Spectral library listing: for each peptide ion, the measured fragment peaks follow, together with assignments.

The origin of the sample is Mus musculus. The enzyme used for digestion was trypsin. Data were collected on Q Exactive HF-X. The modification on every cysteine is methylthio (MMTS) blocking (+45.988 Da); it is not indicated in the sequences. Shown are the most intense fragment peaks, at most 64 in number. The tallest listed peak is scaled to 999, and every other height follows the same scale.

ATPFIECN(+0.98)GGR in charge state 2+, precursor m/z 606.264
105.605 314
110.932 322
111.058 286
119.257 299
120.081 577 immonium F
139.445 296
165.029 352
169.445 355
173.443 301
190.294 280
191.888 310
201.124 337
213.393 999
217.128 86
217.134 740
219.052 345
233.008 298
245.129 831
252.437 284
270.910 439
283.986 347
289.162 979 y3
313.277 312
376.955 307
377.111 332
429.717 315
432.032 323
489.116 375
511.087 304
553.188 539 y5
585.673 345
682.230 450 y6
795.312 965 y7
942.390 371 y8
ID confidence: secure, 99%

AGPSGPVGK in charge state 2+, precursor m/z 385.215
101.072 95 a2
120.082 18
127.087 180 internal-GP-CO
129.066 134 b2
129.103 99 y1-H2O
130.087 46 y1-NH3
147.113 36 y1
155.082 100 internal-GP
156.742 17
157.098 96 internal-VG
162.332 20
169.134 34
185.093 55 internal-PS
186.124 60 y2-H2O
204.135 304 y2
207.455 22
208.413 20
211.456 20
213.509 64
224.103 21 internal-GPS-H2O
225.044 30
242.114 66 internal-GPS
263.653 40 y6-H2O 2+
303.203 33 y3
313.188 64
340.691 40 y8-H2O 2+
341.184 23 y8-NH3 2+
345.139 19
349.695 60 y8 2+
400.256 68 y4
410.242 37
438.236 47 internal-PSGPV
457.278 274 y5
510.530 20
513.267 25
526.301 43 y6-H2O
544.310 604 y6
567.778 20
568.773 22
641.172 21
641.363 999 y7
678.027 20
698.381 49 y8
ID confidence: secure, 99%